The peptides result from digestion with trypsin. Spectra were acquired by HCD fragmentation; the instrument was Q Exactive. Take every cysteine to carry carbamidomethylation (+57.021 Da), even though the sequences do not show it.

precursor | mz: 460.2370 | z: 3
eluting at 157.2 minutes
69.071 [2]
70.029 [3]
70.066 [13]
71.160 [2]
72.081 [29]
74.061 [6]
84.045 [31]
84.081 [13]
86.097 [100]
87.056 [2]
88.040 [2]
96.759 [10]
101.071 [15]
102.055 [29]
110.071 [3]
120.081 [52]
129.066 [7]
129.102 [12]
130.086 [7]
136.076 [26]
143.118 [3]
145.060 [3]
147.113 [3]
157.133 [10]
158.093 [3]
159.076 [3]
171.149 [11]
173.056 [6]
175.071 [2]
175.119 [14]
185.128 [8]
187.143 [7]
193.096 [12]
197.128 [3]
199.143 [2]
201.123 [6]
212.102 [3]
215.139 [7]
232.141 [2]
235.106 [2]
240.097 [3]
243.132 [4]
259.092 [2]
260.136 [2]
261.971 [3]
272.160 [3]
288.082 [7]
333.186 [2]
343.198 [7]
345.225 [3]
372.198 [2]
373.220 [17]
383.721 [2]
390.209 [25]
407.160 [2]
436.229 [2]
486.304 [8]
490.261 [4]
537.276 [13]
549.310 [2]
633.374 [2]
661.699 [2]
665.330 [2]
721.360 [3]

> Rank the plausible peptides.
IASALEEQFGTGR
Estimated probability: 99%

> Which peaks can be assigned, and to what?
immonium T	74.061
immonium E-H2O	84.045
immonium L/I	86.097
immonium Q	101.071
immonium E	102.055
immonium F	120.081
a2+	157.133
y1-NH3+	158.093
int AS	159.076
y1+	175.119
b2+	185.128
int LE-CO	215.139
y2+	232.141
int LE	243.132
int EE	259.092
y5-H2O++	260.136
b3+	272.160
y3+	333.186
b4+	343.198
y4-H2O+	372.198
y4+	390.209
y5+	537.276
y6+	665.330

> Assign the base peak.
The signal at m/z 86.097 corresponds to immonium L/I, namely the immonium ion of leucine or isoleucine.